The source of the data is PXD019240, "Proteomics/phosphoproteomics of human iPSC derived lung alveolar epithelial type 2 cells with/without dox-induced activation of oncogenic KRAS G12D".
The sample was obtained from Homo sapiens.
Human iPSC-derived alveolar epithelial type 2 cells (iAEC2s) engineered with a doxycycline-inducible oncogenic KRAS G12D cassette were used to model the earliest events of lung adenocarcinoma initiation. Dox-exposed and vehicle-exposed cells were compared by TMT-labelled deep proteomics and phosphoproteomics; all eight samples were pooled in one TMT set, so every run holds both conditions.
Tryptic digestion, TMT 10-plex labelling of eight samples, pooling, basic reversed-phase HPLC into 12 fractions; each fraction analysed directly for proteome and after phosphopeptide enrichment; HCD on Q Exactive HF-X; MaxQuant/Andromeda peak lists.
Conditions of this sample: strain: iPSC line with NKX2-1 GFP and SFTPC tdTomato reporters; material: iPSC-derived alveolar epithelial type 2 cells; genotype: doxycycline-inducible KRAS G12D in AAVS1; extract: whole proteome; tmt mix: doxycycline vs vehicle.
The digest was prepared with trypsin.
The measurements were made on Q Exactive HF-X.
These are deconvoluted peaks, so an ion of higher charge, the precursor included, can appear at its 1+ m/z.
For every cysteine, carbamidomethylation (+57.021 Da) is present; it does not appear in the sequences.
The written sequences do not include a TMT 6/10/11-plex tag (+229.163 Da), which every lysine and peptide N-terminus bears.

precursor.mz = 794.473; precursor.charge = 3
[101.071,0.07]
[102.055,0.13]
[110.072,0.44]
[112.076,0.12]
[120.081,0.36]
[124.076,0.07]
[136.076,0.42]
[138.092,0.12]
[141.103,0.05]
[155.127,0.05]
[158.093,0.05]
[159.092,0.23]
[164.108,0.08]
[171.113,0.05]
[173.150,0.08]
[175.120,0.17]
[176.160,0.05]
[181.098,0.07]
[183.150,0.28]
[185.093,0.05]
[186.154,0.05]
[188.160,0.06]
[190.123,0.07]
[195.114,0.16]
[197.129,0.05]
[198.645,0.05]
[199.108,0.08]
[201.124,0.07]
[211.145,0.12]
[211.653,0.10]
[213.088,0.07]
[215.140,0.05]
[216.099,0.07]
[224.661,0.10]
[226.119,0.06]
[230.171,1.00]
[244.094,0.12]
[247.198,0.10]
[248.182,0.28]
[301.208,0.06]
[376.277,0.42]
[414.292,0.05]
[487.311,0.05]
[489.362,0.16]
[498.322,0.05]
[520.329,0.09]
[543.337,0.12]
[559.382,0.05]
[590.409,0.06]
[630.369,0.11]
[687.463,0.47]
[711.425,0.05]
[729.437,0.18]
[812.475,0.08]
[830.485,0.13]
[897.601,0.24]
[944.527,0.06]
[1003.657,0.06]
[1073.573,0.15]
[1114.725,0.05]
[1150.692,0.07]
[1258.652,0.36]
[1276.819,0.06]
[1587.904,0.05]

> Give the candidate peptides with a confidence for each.
ALESVTNENAIIPLPTIK (0.99)

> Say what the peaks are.
  230.171 whole tag
  687.463 y4
  376.277 y1
  1258.652 b10
  897.601 y6
  729.437 b5
  489.362 y2
  1073.573 b8
  102.055 imm E
  830.485 b6
  543.337 b3
  630.369 b4
  812.475 b6-H2O
  590.409 y3
  944.527 b7
  301.208 b1
  414.292 b2
  711.425 b5-H2O

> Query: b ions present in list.
b1, b2, b3, b4, b5, b6, b7, b8 and b10.

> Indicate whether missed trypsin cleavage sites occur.
Zero missed sites.

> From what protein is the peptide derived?
Eukaryotic translation initiation factor 2-alpha kinase 3 (EIF2AK3, Q9NZJ5), residues 413 to 430.